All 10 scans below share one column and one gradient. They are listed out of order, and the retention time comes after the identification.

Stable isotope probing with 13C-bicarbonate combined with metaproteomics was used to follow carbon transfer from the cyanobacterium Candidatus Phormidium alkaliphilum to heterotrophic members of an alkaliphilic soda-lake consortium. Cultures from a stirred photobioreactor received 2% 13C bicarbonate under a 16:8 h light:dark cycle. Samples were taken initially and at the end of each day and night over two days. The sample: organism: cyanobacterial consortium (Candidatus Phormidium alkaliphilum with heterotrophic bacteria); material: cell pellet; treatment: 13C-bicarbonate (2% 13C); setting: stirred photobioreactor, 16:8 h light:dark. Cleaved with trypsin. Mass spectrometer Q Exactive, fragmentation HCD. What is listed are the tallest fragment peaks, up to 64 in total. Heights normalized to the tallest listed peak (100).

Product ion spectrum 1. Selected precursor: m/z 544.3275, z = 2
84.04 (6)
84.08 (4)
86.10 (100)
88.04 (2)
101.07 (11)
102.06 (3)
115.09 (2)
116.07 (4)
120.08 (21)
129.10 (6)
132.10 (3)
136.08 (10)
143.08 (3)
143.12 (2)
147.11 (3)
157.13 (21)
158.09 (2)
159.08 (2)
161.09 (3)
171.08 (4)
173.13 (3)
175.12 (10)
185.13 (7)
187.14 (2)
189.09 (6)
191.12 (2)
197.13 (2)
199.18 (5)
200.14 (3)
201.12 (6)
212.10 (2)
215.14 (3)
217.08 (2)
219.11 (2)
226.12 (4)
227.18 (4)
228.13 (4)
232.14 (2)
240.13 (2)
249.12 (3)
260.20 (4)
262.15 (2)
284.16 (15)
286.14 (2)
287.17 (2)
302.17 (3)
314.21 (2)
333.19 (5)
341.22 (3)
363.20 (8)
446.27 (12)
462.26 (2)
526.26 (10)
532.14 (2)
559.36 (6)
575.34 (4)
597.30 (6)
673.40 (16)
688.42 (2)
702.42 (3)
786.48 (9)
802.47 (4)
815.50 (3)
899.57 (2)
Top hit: STLLNIITGR - very strong
Identified fragments:
m/z 86.10: imm L/I
m/z 673.40: y6
m/z 284.16: b3-18
m/z 446.27: y4
m/z 175.12: y1
m/z 786.48: y7
m/z 559.36: y5
m/z 189.09: b2
m/z 199.18: internal-LL-28
m/z 333.19: y3
m/z 228.13: internal-LN
m/z 227.18: internal-LL
m/z 171.08: b2-18
m/z 341.22: internal-LLN
m/z 200.14: internal-LN-28
m/z 302.17: b3
m/z 161.09: a2
m/z 215.14: internal-TL
m/z 158.09: y1-17
m/z 187.14: internal-TL-28
m/z 232.14: y2
m/z 899.57: y8
m/z 197.13: internal-TL-18
m/z 159.08: internal-TG
Eluted at 159.5 min

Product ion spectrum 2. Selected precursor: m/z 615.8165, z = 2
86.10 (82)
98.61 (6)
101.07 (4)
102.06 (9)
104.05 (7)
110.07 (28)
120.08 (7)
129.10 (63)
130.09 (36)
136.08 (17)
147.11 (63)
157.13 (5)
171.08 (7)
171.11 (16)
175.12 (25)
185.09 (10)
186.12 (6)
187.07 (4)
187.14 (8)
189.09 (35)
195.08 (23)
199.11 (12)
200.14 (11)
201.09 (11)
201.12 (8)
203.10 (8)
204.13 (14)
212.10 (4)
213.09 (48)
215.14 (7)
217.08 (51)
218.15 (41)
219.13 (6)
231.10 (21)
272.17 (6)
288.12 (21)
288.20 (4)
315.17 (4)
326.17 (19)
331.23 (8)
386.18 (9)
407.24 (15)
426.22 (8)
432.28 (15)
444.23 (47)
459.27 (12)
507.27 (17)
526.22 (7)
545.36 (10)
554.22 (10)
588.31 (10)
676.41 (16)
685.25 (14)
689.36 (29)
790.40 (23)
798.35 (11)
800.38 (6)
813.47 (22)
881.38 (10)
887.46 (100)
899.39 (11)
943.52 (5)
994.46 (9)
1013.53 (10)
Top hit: ETLPTTENVAR - strong
Identified fragments:
m/z 887.46: y8
m/z 86.10: imm L/I
m/z 213.09: b2-18
m/z 444.23: y8(2+)
m/z 689.36: y6
m/z 175.12: y1
m/z 790.40: y7
m/z 231.10: b2
m/z 326.17: b3-18
m/z 459.27: y4
m/z 588.31: y5
m/z 102.06: a1
m/z 203.10: a2
Probably co-isolated: SEAEHMITLAK (2+, m/z 615.31): y1 147.11, b2 217.08, y2 218.15, b3 288.12, y3 331.23, y4 432.28, y5 545.36, b5 554.22, y6 676.41, y7 813.47, b8 899.39
Eluted at 75.1 min

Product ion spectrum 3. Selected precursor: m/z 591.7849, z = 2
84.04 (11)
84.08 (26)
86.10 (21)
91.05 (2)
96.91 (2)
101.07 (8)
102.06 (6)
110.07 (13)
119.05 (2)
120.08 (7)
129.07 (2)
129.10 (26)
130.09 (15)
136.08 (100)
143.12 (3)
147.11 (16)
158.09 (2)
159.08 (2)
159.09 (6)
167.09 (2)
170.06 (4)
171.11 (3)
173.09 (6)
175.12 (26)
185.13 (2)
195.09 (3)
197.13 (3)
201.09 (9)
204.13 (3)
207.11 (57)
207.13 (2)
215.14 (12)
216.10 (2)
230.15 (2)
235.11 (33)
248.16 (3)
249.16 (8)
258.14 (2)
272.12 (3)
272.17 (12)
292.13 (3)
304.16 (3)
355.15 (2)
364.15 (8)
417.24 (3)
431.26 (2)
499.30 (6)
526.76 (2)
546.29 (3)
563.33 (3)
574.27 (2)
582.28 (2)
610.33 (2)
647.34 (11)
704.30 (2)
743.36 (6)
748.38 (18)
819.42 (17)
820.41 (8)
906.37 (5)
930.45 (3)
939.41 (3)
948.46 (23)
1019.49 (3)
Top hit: YAEATTEIER - very strong
Identified fragments:
m/z 136.08: imm Y
m/z 207.11: a2
m/z 235.11: b2
m/z 175.12: y1
m/z 948.46: y8
m/z 86.10: imm L/I
m/z 748.38: y6
m/z 819.42: y7
m/z 647.34: y5
m/z 84.04: imm E-18
m/z 201.09: internal-AE
m/z 364.15: b3
m/z 102.06: imm E
m/z 173.09: internal-AT
m/z 930.45: y8-18
m/z 417.24: y3
m/z 546.29: y4
m/z 304.16: y2
m/z 272.12: internal-AEA
m/z 158.09: y1-17
Eluted at 63.8 min

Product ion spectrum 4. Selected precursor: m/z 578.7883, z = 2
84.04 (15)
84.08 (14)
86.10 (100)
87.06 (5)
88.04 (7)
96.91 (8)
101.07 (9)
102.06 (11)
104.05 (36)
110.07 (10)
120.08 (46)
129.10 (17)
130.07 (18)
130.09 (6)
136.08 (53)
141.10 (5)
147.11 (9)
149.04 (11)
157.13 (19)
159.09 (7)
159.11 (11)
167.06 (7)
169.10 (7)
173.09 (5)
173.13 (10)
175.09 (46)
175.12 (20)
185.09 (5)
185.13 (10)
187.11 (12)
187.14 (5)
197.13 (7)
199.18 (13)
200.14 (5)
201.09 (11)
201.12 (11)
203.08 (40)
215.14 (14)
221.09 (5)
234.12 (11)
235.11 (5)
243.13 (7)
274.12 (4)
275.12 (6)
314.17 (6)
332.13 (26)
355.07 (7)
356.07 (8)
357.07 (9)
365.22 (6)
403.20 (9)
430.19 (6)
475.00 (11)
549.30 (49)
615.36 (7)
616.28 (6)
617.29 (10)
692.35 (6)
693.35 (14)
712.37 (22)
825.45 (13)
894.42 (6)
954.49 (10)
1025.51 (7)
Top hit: MAELYPSFAK - very strong
Identified fragments:
m/z 86.10: imm L/I
m/z 136.08: imm Y
m/z 549.30: y5
m/z 175.09: a2
m/z 120.08: imm F
m/z 203.08: b2
m/z 104.05: imm M
m/z 332.13: b3
m/z 712.37: y6
m/z 129.10: y1-18
m/z 84.04: imm E-18
m/z 215.14: internal-EL-28
m/z 84.08: imm K-17
m/z 825.45: y7
m/z 201.12: y2-17
m/z 102.06: imm E
m/z 201.09: internal-AE
m/z 954.49: y8
m/z 147.11: y1
m/z 403.20: internal-PSFA
m/z 243.13: internal-EL
m/z 130.09: y1-17
m/z 365.22: y3
m/z 314.17: internal-AEL
m/z 235.11: internal-SF
m/z 173.09: internal-AE-28
m/z 200.14: y2-18
m/z 185.09: internal-PS
Eluted at 128.9 min

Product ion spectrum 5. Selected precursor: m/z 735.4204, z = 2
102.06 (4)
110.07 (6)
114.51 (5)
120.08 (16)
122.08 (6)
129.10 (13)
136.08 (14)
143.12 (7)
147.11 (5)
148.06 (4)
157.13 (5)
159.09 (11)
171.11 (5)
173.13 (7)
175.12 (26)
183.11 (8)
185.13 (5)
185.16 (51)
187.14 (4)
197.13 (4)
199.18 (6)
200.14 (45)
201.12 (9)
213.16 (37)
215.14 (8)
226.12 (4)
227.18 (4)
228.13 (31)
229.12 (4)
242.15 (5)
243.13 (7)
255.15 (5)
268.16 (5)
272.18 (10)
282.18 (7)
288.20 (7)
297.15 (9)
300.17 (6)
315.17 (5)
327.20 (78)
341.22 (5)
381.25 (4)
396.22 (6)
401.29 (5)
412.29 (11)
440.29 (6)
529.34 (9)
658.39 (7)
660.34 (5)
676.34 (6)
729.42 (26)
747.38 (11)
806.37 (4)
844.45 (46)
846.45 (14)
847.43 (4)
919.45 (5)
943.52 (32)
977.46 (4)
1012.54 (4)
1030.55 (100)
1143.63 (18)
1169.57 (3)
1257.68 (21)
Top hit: VLNISVDAEQLLR - very strong
Identified fragments:
m/z 1030.55: y9
m/z 327.20: b3
m/z 185.16: a2
m/z 844.45: y7
m/z 200.14: internal-LN-28
m/z 213.16: b2
m/z 943.52: y8
m/z 228.13: internal-LN
m/z 729.42: y6
m/z 175.12: y1
m/z 1257.68: y11
m/z 1143.63: y10
m/z 412.29: a4
m/z 297.15: internal-NIS-18
m/z 201.12: internal-IS
m/z 529.34: y4
m/z 183.11: internal-IS-18
m/z 658.39: y5
m/z 288.20: y2
m/z 173.13: internal-IS-28
m/z 199.18: internal-LL-28
m/z 440.29: b4
m/z 315.17: internal-NIS
m/z 341.22: internal-LNI
m/z 401.29: y3
m/z 242.15: internal-QL
m/z 102.06: imm E
m/z 1012.54: y9-18
m/z 227.18: internal-LL
Eluted at 172.0 min

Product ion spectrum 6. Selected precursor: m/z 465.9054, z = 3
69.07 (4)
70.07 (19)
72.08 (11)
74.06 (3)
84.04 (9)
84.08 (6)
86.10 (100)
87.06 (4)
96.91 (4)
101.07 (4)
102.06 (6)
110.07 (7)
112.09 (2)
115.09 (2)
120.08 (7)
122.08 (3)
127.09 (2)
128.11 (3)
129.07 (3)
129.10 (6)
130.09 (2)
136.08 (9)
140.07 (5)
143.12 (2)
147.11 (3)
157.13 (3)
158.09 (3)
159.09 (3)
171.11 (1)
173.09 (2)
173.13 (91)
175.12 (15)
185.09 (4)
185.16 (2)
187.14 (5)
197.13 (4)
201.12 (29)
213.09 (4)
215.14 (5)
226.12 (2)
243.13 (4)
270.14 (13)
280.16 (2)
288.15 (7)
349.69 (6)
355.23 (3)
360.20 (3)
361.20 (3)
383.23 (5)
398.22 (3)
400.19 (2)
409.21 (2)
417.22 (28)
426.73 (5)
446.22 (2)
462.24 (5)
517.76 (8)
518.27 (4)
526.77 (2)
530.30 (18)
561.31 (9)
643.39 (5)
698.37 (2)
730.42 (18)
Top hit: ETIEAGPHSIWR - very strong
Identified fragments:
m/z 86.10: imm L/I
m/z 70.07: imm P
m/z 175.12: y1
m/z 561.31: y4
m/z 84.04: imm E-18
m/z 517.76: y9-18(2+)
m/z 110.07: imm H
m/z 349.69: y5(2+)
m/z 102.06: a1
m/z 462.24: y8(2+)
m/z 426.73: y7(2+)
m/z 213.09: b2-18
m/z 361.20: y2
m/z 158.09: y1-17
m/z 159.09: imm W
m/z 398.22: y6(2+)
m/z 74.06: imm T
m/z 698.37: y5
m/z 112.09: imm R-17
m/z 526.77: y9(2+)
m/z 226.12: internal-AGP
Probably co-isolated: SISLIGGQR (2+, m/z 465.77): b2 201.12, b3 288.15, y3 360.20, y4 417.22, y5 530.30, y6 643.39, y7 730.42
Eluted at 90.8 min

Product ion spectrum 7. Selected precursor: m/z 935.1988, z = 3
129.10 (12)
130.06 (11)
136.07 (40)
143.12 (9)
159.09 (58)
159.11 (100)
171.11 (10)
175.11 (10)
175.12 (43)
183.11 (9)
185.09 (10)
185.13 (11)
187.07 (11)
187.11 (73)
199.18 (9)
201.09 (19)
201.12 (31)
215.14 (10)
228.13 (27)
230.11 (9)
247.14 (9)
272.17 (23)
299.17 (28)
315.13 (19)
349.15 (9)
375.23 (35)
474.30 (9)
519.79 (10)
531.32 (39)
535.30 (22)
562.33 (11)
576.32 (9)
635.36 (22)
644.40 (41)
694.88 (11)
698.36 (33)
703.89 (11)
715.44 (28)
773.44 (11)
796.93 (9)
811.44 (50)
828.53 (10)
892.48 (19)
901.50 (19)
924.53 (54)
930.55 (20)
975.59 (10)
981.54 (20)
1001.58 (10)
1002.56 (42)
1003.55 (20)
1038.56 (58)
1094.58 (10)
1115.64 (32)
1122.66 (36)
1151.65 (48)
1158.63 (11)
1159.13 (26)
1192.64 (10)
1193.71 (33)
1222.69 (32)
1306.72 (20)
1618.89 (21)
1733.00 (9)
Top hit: AVGVAHYLLGGIATTWAFFLARIISVG - strong
Identified fragments:
m/z 159.11: internal-SV-28
m/z 187.11: internal-SV
m/z 159.09: imm W
m/z 1038.56: b11
m/z 924.53: b9
m/z 811.44: b8
m/z 1151.65: b12
m/z 644.40: y6
m/z 136.07: imm Y
m/z 1122.66: y10
m/z 1193.71: y11
m/z 698.36: b7
m/z 1222.69: b13
m/z 201.12: internal-IS
m/z 715.44: y7
m/z 299.17: internal-GGIA
m/z 228.13: b3
m/z 1159.13: b22(2+) isotope
m/z 535.30: b6
m/z 1306.72: b25-17(2+)
m/z 981.54: b10
m/z 185.13: internal-IA
m/z 703.89: b15-18(2+)
m/z 1158.63: b22(2+)
m/z 519.79: b11(2+)
m/z 171.11: b2
m/z 828.53: y8
m/z 975.59: y9
m/z 175.11: y2
m/z 576.32: b12(2+)
m/z 796.93: b16-18(2+)
m/z 143.12: a2
m/z 183.11: internal-IS-18
Eluted at 254.1 min

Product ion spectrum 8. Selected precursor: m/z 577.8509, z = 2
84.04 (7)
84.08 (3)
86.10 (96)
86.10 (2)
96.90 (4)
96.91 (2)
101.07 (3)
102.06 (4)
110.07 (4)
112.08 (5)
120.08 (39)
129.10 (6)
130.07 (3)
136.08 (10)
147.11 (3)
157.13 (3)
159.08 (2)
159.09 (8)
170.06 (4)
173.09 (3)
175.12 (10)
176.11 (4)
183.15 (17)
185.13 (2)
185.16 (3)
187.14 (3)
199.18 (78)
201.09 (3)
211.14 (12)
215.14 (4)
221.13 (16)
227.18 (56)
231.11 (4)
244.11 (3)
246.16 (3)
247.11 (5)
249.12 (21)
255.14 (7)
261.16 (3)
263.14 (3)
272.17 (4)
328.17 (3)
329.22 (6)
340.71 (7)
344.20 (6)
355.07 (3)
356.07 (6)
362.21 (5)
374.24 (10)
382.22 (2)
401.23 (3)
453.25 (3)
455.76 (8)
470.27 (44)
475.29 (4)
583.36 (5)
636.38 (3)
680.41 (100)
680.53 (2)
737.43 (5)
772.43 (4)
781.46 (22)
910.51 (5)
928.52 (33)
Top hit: LLFTPIPTPR - very strong
Identified fragments:
m/z 680.41: y6
m/z 86.10: imm L/I
m/z 199.18: a2
m/z 227.18: b2
m/z 470.27: y4
m/z 120.08: imm F
m/z 928.52: y8
m/z 781.46: y7
m/z 249.12: internal-FT
m/z 183.15: internal-PI-28
m/z 221.13: internal-FT-28
m/z 211.14: internal-PI
m/z 175.12: y1
m/z 374.24: b3
m/z 455.76: y8-18(2+)
m/z 255.14: y2-17
m/z 340.71: y6(2+)
m/z 344.20: internal-LFT-18
m/z 583.36: y5
m/z 362.21: internal-LFT
m/z 910.51: y8-18
m/z 475.29: b4
m/z 272.17: y2
m/z 231.11: internal-FT-18
m/z 261.16: internal-LF
m/z 453.25: y4-17
m/z 382.22: y7-18(2+)
Eluted at 156.7 min

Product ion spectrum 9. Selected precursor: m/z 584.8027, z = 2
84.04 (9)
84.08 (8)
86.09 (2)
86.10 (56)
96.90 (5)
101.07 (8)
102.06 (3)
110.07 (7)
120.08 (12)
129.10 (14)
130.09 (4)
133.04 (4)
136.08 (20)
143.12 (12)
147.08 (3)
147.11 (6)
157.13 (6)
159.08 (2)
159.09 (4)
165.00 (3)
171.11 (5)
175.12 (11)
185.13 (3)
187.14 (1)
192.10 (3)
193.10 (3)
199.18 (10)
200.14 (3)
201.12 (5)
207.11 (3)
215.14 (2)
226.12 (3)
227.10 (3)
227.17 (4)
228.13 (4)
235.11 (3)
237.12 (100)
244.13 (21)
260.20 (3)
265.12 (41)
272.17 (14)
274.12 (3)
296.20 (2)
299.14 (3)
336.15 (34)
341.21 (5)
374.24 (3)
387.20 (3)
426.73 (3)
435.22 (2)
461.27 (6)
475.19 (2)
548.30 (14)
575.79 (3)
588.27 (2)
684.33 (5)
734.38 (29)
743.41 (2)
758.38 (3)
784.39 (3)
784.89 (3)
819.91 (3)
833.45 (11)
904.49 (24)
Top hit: TYAVWSSNIK - very strong
Identified fragments:
m/z 237.12: a2
m/z 86.10: imm L/I
m/z 265.12: b2
m/z 336.15: b3
m/z 734.38: y6
m/z 904.49: y8
m/z 136.08: imm Y
m/z 548.30: y5
m/z 129.10: y1-18
m/z 143.12: internal-AV-28
m/z 833.45: y7
m/z 84.08: imm K-17
m/z 461.27: y4
m/z 147.11: y1
m/z 171.11: internal-AV
m/z 159.09: imm W
m/z 228.13: internal-NI
m/z 130.09: y1-17
m/z 374.24: y3
m/z 200.14: internal-NI-28
m/z 207.11: internal-YA-28
m/z 575.79: precursor-18(2+)
m/z 260.20: y2
m/z 235.11: internal-YA
m/z 274.12: internal-WS
m/z 435.22: b4
m/z 475.19: internal-WSSN
Eluted at 102.0 min

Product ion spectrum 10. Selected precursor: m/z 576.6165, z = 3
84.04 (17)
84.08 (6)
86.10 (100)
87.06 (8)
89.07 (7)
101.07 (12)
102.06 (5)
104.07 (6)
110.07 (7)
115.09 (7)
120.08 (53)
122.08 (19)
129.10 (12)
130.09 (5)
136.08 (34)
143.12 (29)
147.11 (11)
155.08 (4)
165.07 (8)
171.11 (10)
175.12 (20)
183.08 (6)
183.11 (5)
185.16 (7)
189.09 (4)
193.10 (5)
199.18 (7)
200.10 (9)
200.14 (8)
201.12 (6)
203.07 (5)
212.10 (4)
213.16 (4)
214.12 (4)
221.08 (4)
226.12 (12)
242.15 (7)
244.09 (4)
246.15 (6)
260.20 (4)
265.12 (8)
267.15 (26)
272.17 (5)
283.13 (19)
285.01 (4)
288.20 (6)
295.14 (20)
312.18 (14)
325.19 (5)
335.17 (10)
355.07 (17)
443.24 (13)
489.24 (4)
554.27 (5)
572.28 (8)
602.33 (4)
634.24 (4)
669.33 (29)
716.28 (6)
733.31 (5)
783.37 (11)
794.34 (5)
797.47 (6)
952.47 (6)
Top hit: FDDNAAVIVNPEGNPR - very strong
Identified fragments:
m/z 86.10: imm L/I
m/z 120.08: imm F
m/z 669.33: y6
m/z 175.12: y1
m/z 84.04: imm E-18
m/z 443.24: y4
m/z 783.37: y7
m/z 335.17: y6(2+)
m/z 572.28: y5
m/z 87.06: imm N
m/z 242.15: internal-AAV
m/z 716.28: b7-17
m/z 102.06: imm E
m/z 733.31: b7
m/z 554.27: y5-18
m/z 272.17: y2
m/z 634.24: b6
Eluted at 120.9 min